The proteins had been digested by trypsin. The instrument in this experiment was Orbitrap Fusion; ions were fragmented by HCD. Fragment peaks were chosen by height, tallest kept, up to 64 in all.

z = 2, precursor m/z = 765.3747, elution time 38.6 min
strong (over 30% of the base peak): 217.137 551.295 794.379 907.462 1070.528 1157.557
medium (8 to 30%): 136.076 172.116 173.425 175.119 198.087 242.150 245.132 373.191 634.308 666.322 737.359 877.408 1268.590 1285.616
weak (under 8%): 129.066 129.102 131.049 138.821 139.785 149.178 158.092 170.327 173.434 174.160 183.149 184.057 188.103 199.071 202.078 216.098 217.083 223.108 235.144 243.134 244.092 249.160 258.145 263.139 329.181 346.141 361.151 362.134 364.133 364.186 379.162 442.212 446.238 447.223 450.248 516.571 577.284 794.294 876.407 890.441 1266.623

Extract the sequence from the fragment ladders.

The precursor has m/z 765.3747 and charge 2+, which gives a neutral mass of 1528.735 Da.

Series: y; read from: C-terminus; start: water plus a proton (19.018):
y1 175.119: +156.101 = R
y3 450.248: +275.129 = a gap that fits F + Q, or K + M(+15.99) (order open)
y4 551.295: +101.047 = T
y5 666.322: +115.027 = D
y6 737.359: +71.037 = A
y7 794.379: +57.020 = G
y8 907.462: +113.083 = L/I
y9 1070.528: +163.066 = Y
y10 1157.557: +87.029 = S
y11 1285.616: +128.059 = Q
Gap between the last y ion and the whole peptide (MH+): 244.13 = a gap that fits F + P, or L/I + M (order open)

b series, read from the N-terminus, beginning at a proton (1.007):
b2 245.132: +244.125 = a gap that fits F + P, or L/I + M (order open)
b3 373.191: +128.059 = Q

Combined: [244.125]QSYLGADT[275.129]R. These steps give only the mass of each gap. Each L may be isoleucine.

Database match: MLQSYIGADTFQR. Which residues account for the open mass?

244.125 Da is ML, whose residues add up to 244.125.
275.129 Da is FQ, whose residues add up to 275.127.
The whole peptide comes to 1528.734 Da, against 1528.735 measured.

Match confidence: 99%
Peak identities:
- 129.066: GA internal
- 136.076: immonium Y
- 158.092: y1-NH3+
- 175.119: y1+
- 188.103: QS-CO internal
- 198.087: QS-H2O internal
- 199.071: DT-H2O internal
- 216.098: QS internal
- 217.083: DT internal
- 217.137: a2+
- 242.150: LQ internal
- 244.092: GAD internal
- 245.132: b2+
- 329.181: LQS internal
- 361.151: QSY-H2O internal
- 364.186: SYI internal
- 373.191: b3+
- 379.162: QSY internal
- 442.212: b4-H2O+
- 450.248: y3+
- 551.295: y4+
- 634.308: y11-H2O++
- 666.322: y5+
- 737.359: y6+
- 794.379: y7+
- 890.441: y8-NH3+
- 907.462: y8+
- 1070.528: y9+
- 1157.557: y10+
- 1268.590: y11-NH3+
- 1285.616: y11+